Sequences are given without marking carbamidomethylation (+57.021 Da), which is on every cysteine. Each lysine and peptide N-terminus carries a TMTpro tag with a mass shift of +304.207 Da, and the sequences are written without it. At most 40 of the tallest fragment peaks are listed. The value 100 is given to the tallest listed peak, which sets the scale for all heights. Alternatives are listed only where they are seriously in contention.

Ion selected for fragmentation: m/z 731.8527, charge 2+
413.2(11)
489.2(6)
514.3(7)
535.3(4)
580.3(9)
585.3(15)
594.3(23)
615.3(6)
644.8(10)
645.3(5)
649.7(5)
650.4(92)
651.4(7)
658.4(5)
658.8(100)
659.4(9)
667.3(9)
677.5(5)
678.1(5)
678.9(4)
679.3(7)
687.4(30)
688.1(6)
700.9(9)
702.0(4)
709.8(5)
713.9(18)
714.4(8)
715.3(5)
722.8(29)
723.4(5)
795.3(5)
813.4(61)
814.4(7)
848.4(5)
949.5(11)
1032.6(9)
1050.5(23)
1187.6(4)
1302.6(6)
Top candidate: TEDPTTTHEGA
How sure: 0.99
PTMs: only the fixed ones | Molecular formula: C54[13C]7H96N14[15N]2O25 | Calculated monoisotopic mass: 1461.6908 Da | Error: +0.0 ppm | Share of listed intensity explained: 76% | Protein: histidine kinase (KY5_8075c, A0A291QNJ8) | Organism: Streptomyces formicae
Peak labels:
413.2	y4
514.3	y5
615.3	y6
813.4	y8
535.3	b2
650.4	b3
848.4	b5
949.5	b6
1050.5	b7
1187.6	b8
594.3	b8++
658.8	b9++
687.4	b10++
795.3	y8-H2O
1032.6	b7-H2O
585.3	b8-H2O++
722.8	parent-H2O++
651.4	b3 isotope
814.4	y8 isotope

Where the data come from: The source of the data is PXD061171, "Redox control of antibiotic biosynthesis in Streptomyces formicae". The sample was prepared from Streptomyces formicae. Experimental condition: material: whole-cell biomass; medium: SFM agar; time: 5 days growth. Digestion protease: trypsin. Precursors were fragmented using CID; instrument: Orbitrap Eclipse. Low-resolution MS/MS; allow 0.5 m/z on fragment masses.